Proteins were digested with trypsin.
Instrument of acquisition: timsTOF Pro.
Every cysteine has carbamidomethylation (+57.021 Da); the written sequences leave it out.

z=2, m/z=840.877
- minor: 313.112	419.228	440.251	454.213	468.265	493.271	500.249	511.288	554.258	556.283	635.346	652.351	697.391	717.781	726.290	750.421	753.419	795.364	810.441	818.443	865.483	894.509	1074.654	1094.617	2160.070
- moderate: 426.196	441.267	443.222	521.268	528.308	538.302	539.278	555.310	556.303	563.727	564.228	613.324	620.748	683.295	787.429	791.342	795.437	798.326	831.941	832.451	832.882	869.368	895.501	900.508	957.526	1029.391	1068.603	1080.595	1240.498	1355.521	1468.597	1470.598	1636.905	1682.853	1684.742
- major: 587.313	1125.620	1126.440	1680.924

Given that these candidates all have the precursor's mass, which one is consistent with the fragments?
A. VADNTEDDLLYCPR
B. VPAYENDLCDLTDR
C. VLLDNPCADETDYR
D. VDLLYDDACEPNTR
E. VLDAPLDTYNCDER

C fits best. Matched b and y ion counts: 1 for A, 1 for B, 14 for C, 4 for D and 2 for E.

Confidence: 0.99
Assigned peaks: y9+ = 1126.440, y12+ = 1468.597, y6+ = 798.326, y10+ = 1240.498, y7+ = 869.368, y13++ = 791.342, y5+ = 683.295, y10++ = 620.748, b4+ = 441.267, b5+ = 555.310, y9++ = 563.727, y11+ = 1355.521, y8+ = 1029.391, b6-NH3+ = 635.346, y4+ = 554.258, b7-NH3+ = 795.364, y12-NH3++ = 726.290